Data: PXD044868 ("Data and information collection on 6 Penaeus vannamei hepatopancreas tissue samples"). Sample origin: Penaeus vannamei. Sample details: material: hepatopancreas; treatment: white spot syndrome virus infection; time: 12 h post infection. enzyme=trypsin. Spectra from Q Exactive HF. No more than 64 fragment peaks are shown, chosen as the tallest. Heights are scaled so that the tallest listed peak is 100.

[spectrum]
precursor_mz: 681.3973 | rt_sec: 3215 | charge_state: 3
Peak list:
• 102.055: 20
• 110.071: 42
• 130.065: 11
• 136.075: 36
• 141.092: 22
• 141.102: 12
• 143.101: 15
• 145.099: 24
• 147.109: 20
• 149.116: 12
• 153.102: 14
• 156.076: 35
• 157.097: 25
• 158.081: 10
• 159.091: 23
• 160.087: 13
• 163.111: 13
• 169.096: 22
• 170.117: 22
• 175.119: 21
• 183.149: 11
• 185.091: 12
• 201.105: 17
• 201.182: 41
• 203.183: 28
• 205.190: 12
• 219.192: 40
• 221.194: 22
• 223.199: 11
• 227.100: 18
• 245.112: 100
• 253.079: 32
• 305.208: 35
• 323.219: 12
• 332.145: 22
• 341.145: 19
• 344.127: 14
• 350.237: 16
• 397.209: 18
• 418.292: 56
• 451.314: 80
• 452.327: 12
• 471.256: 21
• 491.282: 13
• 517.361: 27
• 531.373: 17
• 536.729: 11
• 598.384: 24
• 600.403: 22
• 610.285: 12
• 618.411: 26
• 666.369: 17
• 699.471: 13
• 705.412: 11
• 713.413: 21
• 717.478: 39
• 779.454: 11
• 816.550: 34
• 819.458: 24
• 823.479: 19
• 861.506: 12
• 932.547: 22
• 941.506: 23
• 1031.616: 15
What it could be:
1. [+304.2054]-LVTVVVGEPMDFK[+304.2054] - very high, 99%
PTMs: an iTRAQ 8-plex tag on the N-terminus and an iTRAQ 8-plex tag on K13
Precursor mass error: -2.1 ppm
Bond coverage: 9 of 12
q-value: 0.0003
Measured neutral mass: 2041.170 Da
Stretches of unproven order: V6-E8, P9-M10
Marked peaks: 102.055 = immonium E | 344.127 = int(PMD) | 418.292 = b1+ | 451.314 = y1+ | 471.256 = y5++ | 517.361 = b2+ | 598.384 = y2+ | 600.403 = b3-H2O+ | 618.411 = b3+ | 699.471 = b4-H2O+ | 713.413 = y3+ | 717.478 = b4+ | 816.550 = b5+ | 941.506 = y5+